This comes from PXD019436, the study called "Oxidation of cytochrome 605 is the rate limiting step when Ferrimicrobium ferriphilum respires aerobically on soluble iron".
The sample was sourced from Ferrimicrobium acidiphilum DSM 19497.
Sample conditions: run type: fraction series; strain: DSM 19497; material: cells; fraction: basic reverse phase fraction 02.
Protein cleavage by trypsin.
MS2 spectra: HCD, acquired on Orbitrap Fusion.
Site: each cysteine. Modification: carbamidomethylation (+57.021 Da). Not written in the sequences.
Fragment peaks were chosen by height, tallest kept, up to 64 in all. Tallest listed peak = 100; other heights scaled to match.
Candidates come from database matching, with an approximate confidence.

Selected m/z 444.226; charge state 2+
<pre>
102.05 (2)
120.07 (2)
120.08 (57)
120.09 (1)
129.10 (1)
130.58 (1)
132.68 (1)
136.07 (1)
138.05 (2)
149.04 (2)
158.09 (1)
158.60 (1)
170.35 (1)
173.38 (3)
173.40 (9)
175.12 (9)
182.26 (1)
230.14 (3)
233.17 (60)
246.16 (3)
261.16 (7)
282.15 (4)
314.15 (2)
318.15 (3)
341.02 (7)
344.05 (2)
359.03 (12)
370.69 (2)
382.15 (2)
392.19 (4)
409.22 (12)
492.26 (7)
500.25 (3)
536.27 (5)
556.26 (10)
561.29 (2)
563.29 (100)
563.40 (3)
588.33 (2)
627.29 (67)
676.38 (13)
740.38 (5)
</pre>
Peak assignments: 120.08 (imm. F), 136.07 (imm. Y), 158.09 (y1-NH3), 175.12 (y1), 233.17 (a2), 246.16 (y2), 261.16 (b2), 282.15 (y5-CH4SO++), 314.15 (y5++), 370.69 (y6++), 382.15 (int(AM(ox)Y)), 392.19 (y3-NH3), 409.22 (y3), 492.26 (y4-CH4SO), 556.26 (y4), 563.29 (y5-CH4SO), 627.29 (y5), 676.38 (y6-CH4SO), 740.38 (y6)
Plausible peptides:
  FIAM(ox)YAR - 99%
Explained intensity: 84% | Bond coverage: 6 of 6 | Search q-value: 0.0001 | Taxon: Ferrimicrobium acidiphilum | Residues the ladder does not order: none